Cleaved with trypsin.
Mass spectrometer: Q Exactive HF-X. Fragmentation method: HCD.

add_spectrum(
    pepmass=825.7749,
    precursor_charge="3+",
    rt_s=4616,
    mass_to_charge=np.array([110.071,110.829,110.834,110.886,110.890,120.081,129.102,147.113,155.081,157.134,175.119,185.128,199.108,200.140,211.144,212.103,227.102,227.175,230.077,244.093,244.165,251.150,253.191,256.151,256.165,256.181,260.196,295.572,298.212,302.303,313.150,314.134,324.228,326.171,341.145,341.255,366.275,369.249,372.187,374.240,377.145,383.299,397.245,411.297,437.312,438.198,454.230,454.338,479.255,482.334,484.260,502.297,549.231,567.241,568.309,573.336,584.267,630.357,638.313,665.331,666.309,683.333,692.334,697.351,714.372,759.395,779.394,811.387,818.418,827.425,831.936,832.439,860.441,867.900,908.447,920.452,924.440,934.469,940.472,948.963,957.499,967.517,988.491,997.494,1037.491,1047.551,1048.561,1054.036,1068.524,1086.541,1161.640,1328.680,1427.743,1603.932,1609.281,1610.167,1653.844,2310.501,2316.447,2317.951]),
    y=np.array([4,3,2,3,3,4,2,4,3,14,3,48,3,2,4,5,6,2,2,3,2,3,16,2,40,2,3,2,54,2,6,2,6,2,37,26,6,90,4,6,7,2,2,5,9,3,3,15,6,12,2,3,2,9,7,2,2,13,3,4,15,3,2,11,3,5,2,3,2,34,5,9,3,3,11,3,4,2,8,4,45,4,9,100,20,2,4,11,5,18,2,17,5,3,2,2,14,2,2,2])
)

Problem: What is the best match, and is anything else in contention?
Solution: IALALPGGEPEVK(+114.04)EPTEGAQNIK (0.99)

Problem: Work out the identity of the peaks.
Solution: 129.102: y1-H2O+, 147.113: y1+, 155.081: PG internal, 157.134: a2+, 185.128: b2+, 199.108: PT internal, 211.144: LP internal, 212.103: PGG internal, 227.102: EP internal, 244.093: GGE internal, 256.165: ALA internal, 260.196: y2+, 298.212: b3+, 326.171: PEV internal, 341.145: PGGE internal, 341.255: a4+, 369.249: b4+, 372.187: K(+114.04)E internal, 374.240: y3+, 438.198: PGGEP internal, 454.338: a5+, 479.255: y9++, 482.334: b5+, 502.297: y4+, 567.241: PGGEPE internal, 568.309: PEVK(+114.04) internal, 573.336: y5+, 584.267: PTEGAQ internal, 630.357: y6+, 697.351: PEVK(+114.04)E internal, 714.372: y12++, 759.395: y7+, 818.418: y14-H2O++, 827.425: y14++, 860.441: y8+, 920.452: y16++, 940.472: y9-NH3+, 948.963: y17++, 957.499: y9+, 988.491: y18-H2O++, 997.494: y18++, 1048.561: b11+, 1054.036: y19++, 1068.524: y10-H2O+, 1086.541: y10+, 1328.680: y11+, 1427.743: y12+, 1653.844: y14+